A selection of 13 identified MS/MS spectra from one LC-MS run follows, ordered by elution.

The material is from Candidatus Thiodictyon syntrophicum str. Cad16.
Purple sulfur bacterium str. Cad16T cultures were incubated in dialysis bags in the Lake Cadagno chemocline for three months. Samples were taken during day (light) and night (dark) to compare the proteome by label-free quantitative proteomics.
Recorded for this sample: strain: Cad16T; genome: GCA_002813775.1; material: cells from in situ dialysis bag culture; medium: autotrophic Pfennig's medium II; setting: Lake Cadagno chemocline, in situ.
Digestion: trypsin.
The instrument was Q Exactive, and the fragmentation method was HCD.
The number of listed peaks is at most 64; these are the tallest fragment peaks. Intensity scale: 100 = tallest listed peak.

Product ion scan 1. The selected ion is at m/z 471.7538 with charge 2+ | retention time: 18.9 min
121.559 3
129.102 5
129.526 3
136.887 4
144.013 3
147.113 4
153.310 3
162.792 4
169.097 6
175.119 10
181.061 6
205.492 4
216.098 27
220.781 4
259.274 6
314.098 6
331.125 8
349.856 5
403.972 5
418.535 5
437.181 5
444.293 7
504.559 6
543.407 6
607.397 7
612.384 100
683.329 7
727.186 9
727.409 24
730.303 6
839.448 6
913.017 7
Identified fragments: 175.119 = y1; 216.098 = b3; 331.125 = b4; 612.384 = y6; 727.409 = y7
Proposed peptide: GSADPVAGLR [fairly confident, 90%]
Mass error: +0.0 ppm
Matched intensity: 54%
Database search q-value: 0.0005
Protein's organism: Candidatus Thiodictyon
Measured neutral mass: 941.493 Da

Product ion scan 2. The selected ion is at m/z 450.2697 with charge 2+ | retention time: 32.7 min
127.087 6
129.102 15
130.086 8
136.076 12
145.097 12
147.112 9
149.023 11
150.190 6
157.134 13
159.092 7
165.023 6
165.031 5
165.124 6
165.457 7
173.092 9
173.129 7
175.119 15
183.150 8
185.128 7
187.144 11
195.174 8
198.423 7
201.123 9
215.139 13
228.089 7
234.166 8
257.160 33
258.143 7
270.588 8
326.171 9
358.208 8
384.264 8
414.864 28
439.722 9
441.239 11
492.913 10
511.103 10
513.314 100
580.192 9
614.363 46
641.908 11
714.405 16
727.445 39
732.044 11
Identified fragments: 145.097 = a2; 173.092 = b2; 175.119 = y1; 187.144 = TL-CO internal; 215.139 = TL internal; 257.160 = y4^2; 513.314 = y4; 614.363 = y5; 727.445 = y6
Proposed peptide: ATLTPQLR [confident, 98%]
Mass error: +1.4 ppm
Matched intensity: 46%
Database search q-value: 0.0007
Protein's organism: Candidatus Thiodictyon
Measured neutral mass: 898.525 Da

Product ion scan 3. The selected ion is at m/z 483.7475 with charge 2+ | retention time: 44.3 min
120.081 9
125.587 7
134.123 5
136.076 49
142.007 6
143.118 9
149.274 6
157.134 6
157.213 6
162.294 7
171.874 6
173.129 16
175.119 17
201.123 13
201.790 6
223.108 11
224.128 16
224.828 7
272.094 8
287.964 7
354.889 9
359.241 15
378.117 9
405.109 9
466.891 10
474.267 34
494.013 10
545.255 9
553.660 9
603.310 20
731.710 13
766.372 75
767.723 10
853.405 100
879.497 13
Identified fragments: 136.076 = imm. Y; 173.129 = a2; 175.119 = y1; 201.123 = b2; 359.241 = y3; 474.267 = y4; 603.310 = y5; 766.372 = y6; 853.405 = y7
Proposed peptide: ISYEDALR [confident, 99%]
Mass error: -1.4 ppm
Matched intensity: 60%
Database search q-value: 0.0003
Protein's organism: Candidatus Thiodictyon
Measured neutral mass: 965.480 Da

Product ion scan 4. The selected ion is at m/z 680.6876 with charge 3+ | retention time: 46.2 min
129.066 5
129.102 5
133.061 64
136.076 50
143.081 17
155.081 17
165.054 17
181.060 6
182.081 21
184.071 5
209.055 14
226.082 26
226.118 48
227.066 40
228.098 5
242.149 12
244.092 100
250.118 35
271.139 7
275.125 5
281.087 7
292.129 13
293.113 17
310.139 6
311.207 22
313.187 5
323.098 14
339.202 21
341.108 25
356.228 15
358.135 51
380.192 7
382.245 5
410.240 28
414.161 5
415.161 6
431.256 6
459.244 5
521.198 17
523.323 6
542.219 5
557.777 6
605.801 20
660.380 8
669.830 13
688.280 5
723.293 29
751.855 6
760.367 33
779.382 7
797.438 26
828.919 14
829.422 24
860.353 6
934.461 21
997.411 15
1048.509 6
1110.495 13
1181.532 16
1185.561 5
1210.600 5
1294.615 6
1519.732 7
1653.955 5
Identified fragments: 129.102 = y1-H2O; 136.076 = imm. Y; 143.081 = b2; 271.139 = b4; 431.256 = y4; 779.382 = y14^2; 828.919 = y15^2; 829.422 = y15^2 iso1; 934.461 = y8; 1048.509 = y9; 1185.561 = y10
Proposed peptide: AAAGIVITASHNPYQDNGIK [fairly confident, 90%]
Mass error: -1.3 ppm
Matched intensity: 15%
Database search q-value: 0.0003
Protein's organism: Candidatus Thiodictyon
Measured neutral mass: 2039.041 Da

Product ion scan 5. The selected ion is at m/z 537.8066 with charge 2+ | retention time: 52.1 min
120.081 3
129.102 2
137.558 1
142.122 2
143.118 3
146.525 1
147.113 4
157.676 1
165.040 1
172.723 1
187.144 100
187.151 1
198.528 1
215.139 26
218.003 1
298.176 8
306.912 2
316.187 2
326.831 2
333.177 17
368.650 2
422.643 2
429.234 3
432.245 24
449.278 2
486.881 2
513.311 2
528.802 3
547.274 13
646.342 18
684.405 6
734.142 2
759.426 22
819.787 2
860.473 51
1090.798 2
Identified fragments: 129.102 = y1-H2O; 147.113 = y1; 187.144 = a2; 215.139 = b2; 298.176 = b3-H2O; 316.187 = b3; 333.177 = y3; 429.234 = TLVD internal; 432.245 = y4; 528.802 = precursor-H2O^2; 547.274 = y5; 646.342 = y6; 759.426 = y7; 860.473 = y8
Proposed peptide: TLTLVDVGEK [confident, 99%]
Mass error: +1.7 ppm
Matched intensity: 87%
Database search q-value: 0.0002
Protein's organism: Candidatus Thiodictyon
Measured neutral mass: 1073.599 Da

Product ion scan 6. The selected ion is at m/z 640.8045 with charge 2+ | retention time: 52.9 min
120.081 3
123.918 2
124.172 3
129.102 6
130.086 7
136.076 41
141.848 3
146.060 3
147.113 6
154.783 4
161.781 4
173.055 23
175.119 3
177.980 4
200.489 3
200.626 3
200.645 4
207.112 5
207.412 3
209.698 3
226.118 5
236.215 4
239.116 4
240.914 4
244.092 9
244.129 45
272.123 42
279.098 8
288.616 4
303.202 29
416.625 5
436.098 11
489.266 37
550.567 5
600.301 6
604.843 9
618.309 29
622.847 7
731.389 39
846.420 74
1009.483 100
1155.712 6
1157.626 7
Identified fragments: 129.102 = y1-H2O; 130.086 = y1-NH3; 136.076 = imm. Y; 147.113 = y1; 173.055 = b2; 244.092 = GEG internal; 244.129 = a3; 272.123 = b3; 279.098 = YD internal; 303.202 = y3; 489.266 = y5; 600.301 = y6-H2O; 618.309 = y6; 731.389 = y7; 846.420 = y8; 1009.483 = y9
Proposed peptide: DGVYDLEGEGVK [confident, 99%]
Mass error: +1.0 ppm
Matched intensity: 80%
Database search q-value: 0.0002
Protein's organism: Candidatus Thiodictyon
Measured neutral mass: 1279.594 Da

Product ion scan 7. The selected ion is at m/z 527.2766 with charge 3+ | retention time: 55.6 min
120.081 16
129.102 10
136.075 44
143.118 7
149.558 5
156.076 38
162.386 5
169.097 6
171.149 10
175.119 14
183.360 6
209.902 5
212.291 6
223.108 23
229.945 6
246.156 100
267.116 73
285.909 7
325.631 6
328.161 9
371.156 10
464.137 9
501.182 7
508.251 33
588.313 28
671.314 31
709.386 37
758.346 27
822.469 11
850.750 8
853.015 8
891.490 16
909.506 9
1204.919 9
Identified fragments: 120.081 = imm. F; 136.075 = imm. Y; 175.119 = y1; 246.156 = y2; 371.156 = PGTD internal; 508.251 = y4; 671.314 = y5; 709.386 = b7; 758.346 = y6; 822.469 = b8; 891.490 = b9-H2O; 909.506 = b9
Proposed peptide: KPLPGTDLSYFDAR [fairly confident, 90%]
Mass error: +2.4 ppm
Matched intensity: 55%
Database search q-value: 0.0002
Protein's organism: Candidatus Thiodictyon
Measured neutral mass: 1578.808 Da

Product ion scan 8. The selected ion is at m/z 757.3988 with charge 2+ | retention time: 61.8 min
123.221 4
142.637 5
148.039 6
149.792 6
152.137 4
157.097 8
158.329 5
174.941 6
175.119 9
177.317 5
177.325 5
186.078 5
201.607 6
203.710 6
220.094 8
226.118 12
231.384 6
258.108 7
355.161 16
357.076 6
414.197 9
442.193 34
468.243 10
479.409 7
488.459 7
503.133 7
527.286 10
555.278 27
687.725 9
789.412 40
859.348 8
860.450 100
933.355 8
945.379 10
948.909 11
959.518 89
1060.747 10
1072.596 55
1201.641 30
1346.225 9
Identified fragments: 157.097 = a2; 175.119 = y1; 226.118 = PQ internal; 258.108 = QE internal; 355.161 = PQE internal; 414.197 = a4; 442.193 = b4; 468.243 = PQEL internal; 527.286 = a5; 555.278 = b5; 789.412 = y7; 860.450 = y8; 959.518 = y9; 1072.596 = y10; 1201.641 = y11
Proposed peptide: SPQELVAAETELAR [fairly confident, 90%]
Mass error: +3.1 ppm
Matched intensity: 73%
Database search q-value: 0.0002
Protein's organism: Candidatus Thiodictyon
Measured neutral mass: 1512.783 Da

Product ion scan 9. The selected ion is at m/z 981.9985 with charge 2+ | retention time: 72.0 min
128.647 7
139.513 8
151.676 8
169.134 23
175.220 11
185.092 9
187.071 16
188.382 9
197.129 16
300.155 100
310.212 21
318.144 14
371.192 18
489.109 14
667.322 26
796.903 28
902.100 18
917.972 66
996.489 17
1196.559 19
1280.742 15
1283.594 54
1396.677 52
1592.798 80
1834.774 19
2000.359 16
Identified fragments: 169.134 = PV-CO internal; 187.071 = b2; 197.129 = PV internal; 300.155 = b3; 310.212 = PVI internal; 371.192 = b4; 667.322 = y5; 796.903 = y14^2; 996.489 = y8; 1196.559 = y10; 1283.594 = y11; 1396.677 = y12; 1592.798 = y14
Proposed peptide: DALAPVISAETIDYHYGK [fairly confident, 90%]
Mass error: +4.6 ppm
Matched intensity: 69%
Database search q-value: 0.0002
Protein's organism: Candidatus Thiodictyon
Measured neutral mass: 1961.982 Da

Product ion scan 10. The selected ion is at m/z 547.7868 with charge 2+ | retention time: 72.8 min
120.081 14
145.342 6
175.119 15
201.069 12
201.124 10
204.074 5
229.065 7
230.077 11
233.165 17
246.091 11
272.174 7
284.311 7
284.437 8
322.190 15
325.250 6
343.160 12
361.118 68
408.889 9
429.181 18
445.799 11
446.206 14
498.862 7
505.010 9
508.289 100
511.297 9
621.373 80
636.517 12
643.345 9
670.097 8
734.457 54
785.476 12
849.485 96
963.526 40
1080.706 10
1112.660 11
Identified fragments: 120.081 = imm. F; 175.119 = y1; 201.124 = IS internal; 229.065 = b2-NH3; 230.077 = ND internal; 246.091 = b2; 322.190 = y2; 343.160 = NDL internal; 361.118 = b3; 508.289 = y4; 621.373 = y5; 734.457 = y6; 849.485 = y7; 963.526 = y8
Proposed peptide: MNDLISVFR [confident, 99%]
Mass error: +0.0 ppm
Matched intensity: 72%
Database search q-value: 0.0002
Protein's organism: Candidatus Thiodictyon
Measured neutral mass: 1093.559 Da

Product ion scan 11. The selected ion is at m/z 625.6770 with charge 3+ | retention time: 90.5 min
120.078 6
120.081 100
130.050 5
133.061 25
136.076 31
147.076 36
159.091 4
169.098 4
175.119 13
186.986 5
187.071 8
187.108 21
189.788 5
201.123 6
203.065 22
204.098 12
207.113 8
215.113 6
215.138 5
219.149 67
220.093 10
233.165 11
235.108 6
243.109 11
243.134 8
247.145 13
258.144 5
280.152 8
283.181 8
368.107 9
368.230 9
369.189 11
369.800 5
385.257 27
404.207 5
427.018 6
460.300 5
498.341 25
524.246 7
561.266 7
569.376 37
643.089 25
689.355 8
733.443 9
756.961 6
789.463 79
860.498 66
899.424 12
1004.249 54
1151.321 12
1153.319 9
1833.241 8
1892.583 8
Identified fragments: 120.081 = imm. F; 136.076 = imm. Y; 175.119 = y1; 207.113 = YA-CO internal; 215.113 = NQ-CO internal; 233.165 = a2; 235.108 = YA internal; 243.109 = NQ internal; 368.230 = y3-NH3; 385.257 = y3; 498.341 = y4; 561.266 = b5; 569.376 = y5; 789.463 = y7; 860.498 = y8; 899.424 = b8-NH3
Proposed peptide: LFDQGLNQVAGYALPLR [fairly confident, 90%]
Mass error: +2.2 ppm
Matched intensity: 49%
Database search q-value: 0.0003
Protein's organism: Candidatus Thiodictyon
Measured neutral mass: 1874.009 Da

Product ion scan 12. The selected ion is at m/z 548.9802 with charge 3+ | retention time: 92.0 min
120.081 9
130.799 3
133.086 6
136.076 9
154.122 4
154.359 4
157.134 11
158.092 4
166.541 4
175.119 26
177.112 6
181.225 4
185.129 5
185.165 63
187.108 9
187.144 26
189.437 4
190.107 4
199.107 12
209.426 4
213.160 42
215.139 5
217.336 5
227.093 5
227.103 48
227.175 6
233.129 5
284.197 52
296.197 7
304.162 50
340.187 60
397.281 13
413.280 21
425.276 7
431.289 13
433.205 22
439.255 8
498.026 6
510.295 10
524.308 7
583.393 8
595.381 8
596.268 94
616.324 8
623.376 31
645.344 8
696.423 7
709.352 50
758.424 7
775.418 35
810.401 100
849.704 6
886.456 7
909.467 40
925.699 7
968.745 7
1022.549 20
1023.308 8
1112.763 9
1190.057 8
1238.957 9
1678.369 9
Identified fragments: 136.076 = imm. Y; 157.134 = AL-CO internal; 158.092 = y1-NH3; 175.119 = y1; 185.129 = AL internal; 185.165 = a2; 187.144 = TL-CO internal; 199.107 = PE-CO internal; 213.160 = b2; 215.139 = TL internal; 227.103 = PE internal; 284.197 = b3; 304.162 = y2; 340.187 = LPE internal; 397.281 = b4; 433.205 = y3; 439.255 = PEIV internal; 595.381 = a6; 596.268 = y4; 623.376 = b6; 709.352 = y5; 810.401 = y6; 909.467 = y7; 1022.549 = y8
Proposed peptide: LVALPEIVTLYEER [confident, 99%]
Mass error: +3.2 ppm
Matched intensity: 73%
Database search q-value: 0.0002
Protein's organism: Candidatus Thiodictyon
Measured neutral mass: 1643.919 Da

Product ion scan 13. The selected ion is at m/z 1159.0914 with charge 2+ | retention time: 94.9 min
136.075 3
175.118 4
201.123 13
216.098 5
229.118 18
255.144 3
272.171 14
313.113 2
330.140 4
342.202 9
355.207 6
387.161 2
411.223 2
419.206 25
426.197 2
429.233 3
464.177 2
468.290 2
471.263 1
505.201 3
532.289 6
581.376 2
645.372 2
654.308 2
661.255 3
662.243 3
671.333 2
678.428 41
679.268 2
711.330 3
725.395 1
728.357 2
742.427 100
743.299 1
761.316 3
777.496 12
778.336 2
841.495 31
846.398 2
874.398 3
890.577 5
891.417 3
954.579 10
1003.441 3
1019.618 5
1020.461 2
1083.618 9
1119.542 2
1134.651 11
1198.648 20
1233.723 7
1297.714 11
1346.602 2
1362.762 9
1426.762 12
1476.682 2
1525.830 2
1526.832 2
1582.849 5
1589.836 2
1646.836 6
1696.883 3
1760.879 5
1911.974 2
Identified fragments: 136.075 = imm. Y; 175.118 = y1; 201.123 = a2; 216.098 = SQ internal; 229.118 = b2; 255.144 = y2-NH3; 272.171 = y2; 330.140 = SQN internal; 342.202 = b3; 355.207 = y3-CH4SO; 387.161 = SQNG internal; 411.223 = b4-H2O; 419.206 = y3; 429.233 = b4; 464.177 = NGYE internal; 468.290 = y4-CH4SO; 471.263 = PLIM(+15.99) internal; 532.289 = y4; 581.376 = y5-CH4SO; 645.372 = y5; 654.308 = b6-NH3; 671.333 = b6; 678.428 = y6-CH4SO; 711.330 = b7-NH3; 725.395 = y6-NH3; 728.357 = b7; 742.427 = y6; 777.496 = y7-CH4SO; 841.495 = y7; 874.398 = b8-NH3; 890.577 = y8-CH4SO; 891.417 = b8; 954.579 = y8; 1003.441 = b9-NH3; 1019.618 = y9-CH4SO; 1020.461 = b9; 1083.618 = y9; 1134.651 = y10-CH4SO; 1198.648 = y10; 1233.723 = y11-CH4SO; 1297.714 = y11; 1362.762 = y12-CH4SO; 1426.762 = y12; 1476.682 = b13; 1525.830 = y13-CH4SO; 1526.832 = y13-CH4SO iso1; 1582.849 = y14-CH4SO; 1646.836 = y14; 1696.883 = y15-CH4SO; 1760.879 = y15; 1911.974 = y17-CH4SO
Proposed peptide: DLISQNGYEVDEIVPLIM(+15.99)PR [confident, 99%]
Mass error: +0.5 ppm
Matched intensity: 94%
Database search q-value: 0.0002
Protein's organism: Candidatus Thiodictyon
Measured neutral mass: 2316.168 Da